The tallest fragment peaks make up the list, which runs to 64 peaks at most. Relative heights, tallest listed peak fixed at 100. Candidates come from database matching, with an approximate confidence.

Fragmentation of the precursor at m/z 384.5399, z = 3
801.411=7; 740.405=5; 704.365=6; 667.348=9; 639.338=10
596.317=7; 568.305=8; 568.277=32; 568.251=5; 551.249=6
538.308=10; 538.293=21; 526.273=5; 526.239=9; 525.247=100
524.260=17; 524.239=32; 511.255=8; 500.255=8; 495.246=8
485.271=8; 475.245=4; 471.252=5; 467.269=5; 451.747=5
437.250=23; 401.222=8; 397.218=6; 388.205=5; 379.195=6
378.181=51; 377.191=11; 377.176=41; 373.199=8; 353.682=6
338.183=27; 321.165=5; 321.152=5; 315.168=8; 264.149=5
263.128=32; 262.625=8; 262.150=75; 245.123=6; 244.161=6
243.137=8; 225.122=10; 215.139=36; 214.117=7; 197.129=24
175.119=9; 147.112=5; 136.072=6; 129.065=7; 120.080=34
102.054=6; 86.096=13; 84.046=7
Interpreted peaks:
m/z 175.12: y1+
m/z 214.12: b2+
m/z 315.17: b3+
m/z 321.15: y2-NH3+
m/z 338.18: y2+
m/z 437.25: y3+
m/z 538.29: y4+
m/z 639.34: y5+
m/z 740.41: y6+
What it could be:
- VNTPTTTVYR [fairly high]
Mods: none
Monoisotopic mass: 1150.5982 Da
Explained intensity: 13%
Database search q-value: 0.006
Source protein: Threonine--tRNA ligase 1, cytoplasmic (TARS1, P26639)
Organism: Homo sapiens
Precursor neutral mass: 1150.598 Da
Residues whose order the peaks leave open: V1-N2

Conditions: Species of origin: Homo sapiens. Protease: trypsin. Acquisition instrument: TripleTOF 5600.